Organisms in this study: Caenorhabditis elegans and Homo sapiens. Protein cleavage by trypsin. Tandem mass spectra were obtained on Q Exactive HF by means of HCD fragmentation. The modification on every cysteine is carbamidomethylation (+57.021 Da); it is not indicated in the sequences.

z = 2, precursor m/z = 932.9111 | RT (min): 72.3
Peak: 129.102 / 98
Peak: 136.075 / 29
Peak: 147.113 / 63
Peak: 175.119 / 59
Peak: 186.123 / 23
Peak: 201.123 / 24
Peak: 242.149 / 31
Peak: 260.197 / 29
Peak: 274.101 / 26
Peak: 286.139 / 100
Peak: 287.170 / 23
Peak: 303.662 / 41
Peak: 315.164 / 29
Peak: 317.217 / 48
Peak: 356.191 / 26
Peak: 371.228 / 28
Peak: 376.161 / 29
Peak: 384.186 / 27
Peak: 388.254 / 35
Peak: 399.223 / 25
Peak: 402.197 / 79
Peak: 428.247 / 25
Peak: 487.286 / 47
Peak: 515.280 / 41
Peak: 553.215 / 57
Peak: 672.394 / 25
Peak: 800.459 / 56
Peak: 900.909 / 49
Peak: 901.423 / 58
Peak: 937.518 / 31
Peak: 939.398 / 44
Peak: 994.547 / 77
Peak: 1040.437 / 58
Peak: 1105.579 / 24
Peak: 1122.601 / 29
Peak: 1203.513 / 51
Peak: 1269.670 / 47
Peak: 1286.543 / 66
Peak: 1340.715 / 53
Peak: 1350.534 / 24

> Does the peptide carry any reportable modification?
Yes, the peptide bears oxidation on M6 and dioxidation on W14.

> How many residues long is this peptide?
15 amino acid residues.

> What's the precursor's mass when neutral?
First m/z − 1.00728, then × 2: 1863.808 Da.

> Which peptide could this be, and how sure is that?
KGTDIM(ox)YTGTLDCW(diox)R
Estimated confidence: 90%

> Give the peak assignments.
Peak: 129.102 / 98 [n/a]
Peak: 136.075 / 29 [Y immonium]
Peak: 147.113 / 63 [n/a]
Peak: 175.119 / 59 [y1+]
Peak: 186.123 / 23 [b2+]
Peak: 201.123 / 24 [n/a]
Peak: 242.149 / 31 [n/a]
Peak: 260.197 / 29 [n/a]
Peak: 274.101 / 26 [int. GTD]
Peak: 286.139 / 100 [n/a]
Peak: 287.170 / 23 [b3+]
Peak: 303.662 / 41 [n/a]
Peak: 315.164 / 29 [n/a]
Peak: 317.217 / 48 [n/a]
Peak: 356.191 / 26 [n/a]
Peak: 371.228 / 28 [n/a]
Peak: 376.161 / 29 [y2-NH3+]
Peak: 384.186 / 27 [b4-H2O+]
Peak: 388.254 / 35 [n/a]
Peak: 399.223 / 25 [n/a]
Peak: 402.197 / 79 [b4+]
Peak: 428.247 / 25 [n/a]
Peak: 487.286 / 47 [a5+]
Peak: 515.280 / 41 [b5+]
Peak: 553.215 / 57 [y3+]
Peak: 672.394 / 25 [n/a]
Peak: 800.459 / 56 [n/a]
Peak: 900.909 / 49 [precursor-CH4SO++]
Peak: 901.423 / 58 [n/a]
Peak: 937.518 / 31 [n/a]
Peak: 939.398 / 44 [y7+]
Peak: 994.547 / 77 [n/a]
Peak: 1040.437 / 58 [y8+]
Peak: 1105.579 / 24 [n/a]
Peak: 1122.601 / 29 [n/a]
Peak: 1203.513 / 51 [y9+]
Peak: 1269.670 / 47 [n/a]
Peak: 1286.543 / 66 [y10-CH4SO+]
Peak: 1340.715 / 53 [n/a]
Peak: 1350.534 / 24 [y10+]

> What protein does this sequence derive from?
ADP/ATP translocase 2 (SLC25A5, P05141, Homo sapiens), residues 245 to 259.